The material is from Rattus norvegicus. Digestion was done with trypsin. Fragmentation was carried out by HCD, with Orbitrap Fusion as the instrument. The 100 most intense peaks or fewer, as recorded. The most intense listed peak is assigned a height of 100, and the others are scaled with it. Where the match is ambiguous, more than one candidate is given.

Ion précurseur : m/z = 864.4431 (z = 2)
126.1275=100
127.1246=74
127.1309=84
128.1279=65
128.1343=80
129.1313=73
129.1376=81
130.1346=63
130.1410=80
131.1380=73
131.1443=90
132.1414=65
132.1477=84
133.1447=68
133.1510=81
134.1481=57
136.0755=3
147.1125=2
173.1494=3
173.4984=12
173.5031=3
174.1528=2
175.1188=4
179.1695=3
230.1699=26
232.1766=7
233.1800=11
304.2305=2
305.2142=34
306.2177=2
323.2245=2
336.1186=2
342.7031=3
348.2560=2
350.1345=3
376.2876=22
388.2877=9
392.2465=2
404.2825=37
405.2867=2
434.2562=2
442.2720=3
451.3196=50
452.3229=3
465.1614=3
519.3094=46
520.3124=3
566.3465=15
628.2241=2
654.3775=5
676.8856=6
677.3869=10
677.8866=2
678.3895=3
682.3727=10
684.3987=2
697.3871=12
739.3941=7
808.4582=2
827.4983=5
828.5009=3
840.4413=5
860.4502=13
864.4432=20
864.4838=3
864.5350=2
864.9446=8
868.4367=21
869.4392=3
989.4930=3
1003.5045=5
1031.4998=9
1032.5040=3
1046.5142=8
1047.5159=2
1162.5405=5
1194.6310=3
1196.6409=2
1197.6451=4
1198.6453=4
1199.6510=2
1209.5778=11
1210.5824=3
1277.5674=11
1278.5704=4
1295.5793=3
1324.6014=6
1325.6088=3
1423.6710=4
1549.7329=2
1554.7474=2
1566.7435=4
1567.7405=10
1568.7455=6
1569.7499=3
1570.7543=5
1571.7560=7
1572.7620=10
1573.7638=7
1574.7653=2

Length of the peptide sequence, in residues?
Number of residues: 9.

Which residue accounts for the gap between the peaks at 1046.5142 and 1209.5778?
Delta = 163.0636; match: tyrosine (Y) (residue mass 163.0633).

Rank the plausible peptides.
(+304.21)-VDYGEYMDK(+304.21) [99%]

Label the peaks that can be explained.
126.1275 reporter ion
127.1246 reporter ion
127.1309 reporter ion
128.1279 reporter ion
128.1343 reporter ion
129.1313 reporter ion
129.1376 reporter ion
130.1346 reporter ion
130.1410 reporter ion
131.1380 reporter ion
131.1443 reporter ion
132.1414 reporter ion
132.1477 reporter ion
133.1447 reporter ion
133.1510 reporter ion
134.1481 reporter ion
136.0755 imm(Y)
305.2142 cleaved tag
306.2177 cleaved tag 13C
336.1186 internal-DYG
350.1345 internal-YGE
376.2876 a1
404.2825 b1
405.2867 b1 13C
451.3196 y1
452.3229 y1 13C
465.1614 internal-DYGE
519.3094 b2
520.3124 b2 13C
566.3465 y2
654.3775 a3
682.3727 b3
697.3871 y3
739.3941 b4
840.4413 a5
860.4502 y4
864.4432 precursor^2+
864.9446 precursor^2+ 13C
868.4367 b5
869.4392 b5 13C
989.4930 y5
1003.5045 a6
1031.4998 b6
1032.5040 b6 13C
1046.5142 y6
1047.5159 y6 13C
1162.5405 b7
1209.5778 y7
1210.5824 y7 13C
1277.5674 b8
1278.5704 b8 13C
1324.6014 y8
1325.6088 y8 13C

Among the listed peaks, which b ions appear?
b1, b2, b3, b4, b5, b6, b7 and b8.